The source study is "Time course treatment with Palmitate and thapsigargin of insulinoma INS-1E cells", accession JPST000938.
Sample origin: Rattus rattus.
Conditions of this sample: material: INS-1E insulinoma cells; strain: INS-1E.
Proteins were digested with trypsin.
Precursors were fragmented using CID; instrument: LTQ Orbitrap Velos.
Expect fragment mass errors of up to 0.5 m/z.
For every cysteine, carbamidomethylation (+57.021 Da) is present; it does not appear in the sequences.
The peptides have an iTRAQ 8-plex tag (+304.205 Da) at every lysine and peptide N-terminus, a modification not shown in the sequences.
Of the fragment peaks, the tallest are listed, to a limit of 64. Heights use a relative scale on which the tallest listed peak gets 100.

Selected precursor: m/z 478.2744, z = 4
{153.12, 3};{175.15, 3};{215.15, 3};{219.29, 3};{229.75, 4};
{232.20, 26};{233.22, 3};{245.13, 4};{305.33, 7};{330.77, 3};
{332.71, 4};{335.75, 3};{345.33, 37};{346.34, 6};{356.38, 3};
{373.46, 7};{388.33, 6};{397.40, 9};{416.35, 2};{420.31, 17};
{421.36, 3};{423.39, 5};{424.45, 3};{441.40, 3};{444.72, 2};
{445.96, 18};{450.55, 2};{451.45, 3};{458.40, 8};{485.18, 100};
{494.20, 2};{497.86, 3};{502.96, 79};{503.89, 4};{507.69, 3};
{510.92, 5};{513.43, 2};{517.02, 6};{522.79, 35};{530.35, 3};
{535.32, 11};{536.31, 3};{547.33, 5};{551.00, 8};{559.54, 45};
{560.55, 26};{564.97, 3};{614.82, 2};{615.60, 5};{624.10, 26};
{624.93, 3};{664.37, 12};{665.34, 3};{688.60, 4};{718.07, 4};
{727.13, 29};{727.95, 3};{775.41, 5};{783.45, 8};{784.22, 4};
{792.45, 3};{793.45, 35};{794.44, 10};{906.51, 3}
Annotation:
mz,ion
502.96,y6++
559.54,y7++
345.33,y3
793.45,b4
727.13,b7++
232.20,y2
624.10,y8++
445.96,y5++
420.31,b1
664.37,b3
535.32,b2
794.44,b4 13C
397.40,b4++
458.40,y4
783.45,b8++
775.41,b4-H2O
688.60,y9++
536.31,b2 13C
906.51,b5
175.15,y1
421.36,b1 13C
665.34,b3 13C
215.15,y2-NH3
Suggested sequence: N[+0.9840]DEELNKLLGR
How sure: 99%
Monoisotopic mass: 1909.0730 Da | Error: -2.4 ppm | Matched intensity: 57% | Bond coverage: 10 of 10 | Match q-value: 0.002 | Precursor neutral mass: 1909.068 Da | Order not fixed by the main ion series: none